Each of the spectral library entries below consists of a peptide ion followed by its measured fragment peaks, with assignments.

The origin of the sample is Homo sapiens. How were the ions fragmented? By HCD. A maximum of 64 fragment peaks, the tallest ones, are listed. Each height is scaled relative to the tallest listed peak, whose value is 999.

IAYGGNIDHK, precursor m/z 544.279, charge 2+
110.072 152 Imm-H
111.209 100
115.580 37
120.081 48
129.102 164 y1-H2O
130.086 71 y1-NH3
136.076 999 Imm-Y
147.113 63 y1
156.077 48
157.133 654 a2
175.119 77
185.102 56
185.128 394 b2
207.112 151
234.146 74
266.160 292 y2-H2O
284.171 356 y2
370.684 75 y7(2+)
399.194 94 y3
444.869 100
452.218 359 y8(2+)
683.344 117 y6
684.338 85
701.693 84
722.355 114 y7-H2O
730.090 96
740.368 779 y7
741.137 84
903.428 399 y8
904.444 108
974.461 156 y9
975.382 112
Reliability: secure